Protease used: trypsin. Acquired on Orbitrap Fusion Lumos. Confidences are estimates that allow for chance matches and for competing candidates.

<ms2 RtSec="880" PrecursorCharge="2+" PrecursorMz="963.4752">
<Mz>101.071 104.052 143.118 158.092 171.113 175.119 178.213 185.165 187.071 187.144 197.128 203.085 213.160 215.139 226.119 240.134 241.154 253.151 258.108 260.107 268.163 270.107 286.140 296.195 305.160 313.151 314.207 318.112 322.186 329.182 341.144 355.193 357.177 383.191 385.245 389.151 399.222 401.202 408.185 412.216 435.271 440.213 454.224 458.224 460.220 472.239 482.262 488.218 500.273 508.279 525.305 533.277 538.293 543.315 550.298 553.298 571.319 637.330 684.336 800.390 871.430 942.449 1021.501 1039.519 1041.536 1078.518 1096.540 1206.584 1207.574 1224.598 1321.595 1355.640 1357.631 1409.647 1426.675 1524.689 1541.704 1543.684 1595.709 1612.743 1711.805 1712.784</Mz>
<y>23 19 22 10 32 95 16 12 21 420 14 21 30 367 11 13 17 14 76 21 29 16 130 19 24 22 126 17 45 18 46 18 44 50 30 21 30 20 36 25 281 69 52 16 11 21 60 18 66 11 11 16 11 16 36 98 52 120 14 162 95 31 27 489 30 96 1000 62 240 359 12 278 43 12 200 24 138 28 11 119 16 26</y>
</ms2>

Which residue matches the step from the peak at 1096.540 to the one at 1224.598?
The gap is 128.058, which matches glutamine (Q), residue mass 128.059.

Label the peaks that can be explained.
175.119 y1, 322.186 y2, 435.271 y3, 550.298 y4, 637.330 y5, 800.390 y6, 871.430 y7, 1039.519 y9, 1096.540 y10, 1224.598 y11, 1355.640 y12, 1426.675 y13, 1541.704 y14, 1612.743 y15, 1711.805 y16, 215.139 b2, 314.207 b3, 385.245 b4, 500.273 b5, 158.092 y1-NH3, 305.160 y2-NH3, 1021.501 y9-H2O, 1206.584 y11-H2O, 1207.574 y11-NH3, 1409.647 y13-NH3, 1524.689 y14-NH3, 1595.709 y15-NH3, 197.128 b2-H2O, 296.195 b3-H2O, 482.262 b5-H2O, 553.298 b6-H2O, 684.336 b7-H2O, 187.144 a2, 143.118 internal VA-CO, 171.113 internal VA, 185.165 internal IV-CO, 187.071 internal AD, 203.085 internal AM, 213.160 internal IV, 226.119 internal GPA, 240.134 internal PAA, 258.108 internal ADA, 260.107 internal MQ, 286.140 internal VAD, 318.112 internal DAM, 357.177 internal VADA, 389.151 internal ADAM, 399.222 internal IVAD, 101.071 imm(Q), 104.052 imm(M)

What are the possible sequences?
TIVADAMQGPAAYSDLFR
Conf.: confident, 99%
Next best: none in contention

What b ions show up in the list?
b2, b3, b4 and b5.

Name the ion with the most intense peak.
m/z 1096.540: y10, the last 10 residues (GPAAYSDLFR), charge 1+.

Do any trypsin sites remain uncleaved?
None were missed.

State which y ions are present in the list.
y1, y2, y3, y4, y5, y6, y7, y9, y10, y11, y12, y13, y14, y15 and y16.